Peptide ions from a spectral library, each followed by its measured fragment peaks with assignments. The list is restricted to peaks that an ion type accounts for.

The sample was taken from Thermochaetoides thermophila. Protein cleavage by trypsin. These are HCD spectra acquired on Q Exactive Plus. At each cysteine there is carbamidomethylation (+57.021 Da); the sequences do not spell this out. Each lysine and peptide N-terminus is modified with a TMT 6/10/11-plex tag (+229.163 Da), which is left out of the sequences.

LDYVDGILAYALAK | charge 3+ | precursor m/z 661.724
136.075	28	imm. Y
157.133	3	internal LA-CO
185.128	4	internal LA
207.112	8	internal AY-CO
230.170	10	tag ion
235.107	10	internal AY
306.144	4	internal AYA
348.190	4	internal LAY
376.274	42	y1
447.311	82	y2
458.280	4	b2
560.395	56	y3
621.344	10	b3
631.432	45	y4
720.411	11	b4
794.496	33	y5
835.437	15	b5
865.534	16	y6
892.459	100	b6
977.545	10	a7
978.621	3	y7
1005.542	95	b7
1118.625	20	b8
1189.662	29	b9
Estimated confidence: 99%

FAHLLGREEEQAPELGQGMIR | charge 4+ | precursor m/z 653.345
110.071	20	imm. H
120.080	20	imm. F
175.119	17	y1
199.107	10	internal PE-CO
227.102	20	internal PE
230.170	22	tag ion
448.273	12	b2
476.263	17	y4
500.765	17	y9²⁺
513.941	25	b11³⁺
585.333	14	b3
604.322	13	y5
661.343	71	y6
706.379	41	b10²⁺
770.408	100	b11²⁺
774.426	68	y7
805.927	77	b12²⁺
903.472	24	y8
918.973	37	b14²⁺
956.975	10	y17²⁺
1000.522	51	y9
Estimated confidence: 99%

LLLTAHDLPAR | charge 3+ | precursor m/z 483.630
110.071	98	imm. H
175.119	26	y1
181.108	7	internal AH-CO
209.103	5	internal AH
230.169	20	tag ion
253.093	16	internal HD
315.258	6	a1
324.129	6	internal AHD
326.182	18	y3-NH3
343.208	40	y3
343.253	25	b1
354.692	47	y6²⁺
366.176	5	internal HDL
390.210	5	y7²⁺
439.787	6	b6²⁺
456.292	84	y4
456.337	57	b2
477.626	5	precursor-H2O³⁺
497.299	46	b7²⁺
553.844	5	b8²⁺
569.421	50	b3
571.319	100	y5
652.458	29	b4-H2O
670.469	65	b4
708.378	34	y6
713.512	8	a5
723.496	25	b5-H2O
741.506	58	b5
779.415	17	y7
880.461	11	y8
Estimated confidence: 99%

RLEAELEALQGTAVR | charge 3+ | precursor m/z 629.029
102.055	6	imm. E
175.119	25	y1
257.160	5	y2-NH3
307.174	6	y6-H2O²⁺
314.702	13	b3²⁺
345.224	6	y3
414.742	48	b5²⁺
446.272	7	y4
471.284	25	b6²⁺
503.293	70	y5
535.805	100	b7²⁺
571.324	89	b8²⁺
614.322	17	y6-NH3
623.025	18	precursor-H2O³⁺
623.357	34	precursor-NH3³⁺
631.351	79	y6
682.408	6	b4-NH3
691.895	20	b10²⁺
720.406	7	b11²⁺
744.436	41	y7
761.925	6	b12-H2O²⁺
762.425	6	b12-H2O²⁺ isotope
770.929	6	b12²⁺
811.451	18	b5-NH3
815.473	42	y8
828.477	18	b5
941.563	7	b6
944.516	21	y9
1057.600	9	y10
1070.604	17	b7
1141.640	16	b8
1254.726	6	b9
Estimated confidence: 99%

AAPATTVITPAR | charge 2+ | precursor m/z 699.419
175.118	17	y1
230.170	28	tag ion
273.212	16	a1
301.206	48	b1
326.181	20	y3-NH3
343.208	10	y3
344.248	17	a2
372.243	60	b2
427.228	6	y4-NH3
444.256	5	y4
540.336	7	b4
557.339	5	y5
641.378	7	b5
690.413	12	precursor-H2O²⁺
724.420	5	b6-H2O
742.428	16	b6
757.456	7	y7
841.497	24	b7
858.502	7	y8
929.541	7	y9
954.580	16	b8
1026.592	100	y10
1055.628	18	b9
1097.628	39	y11
1223.708	5	b11
Estimated confidence: 99%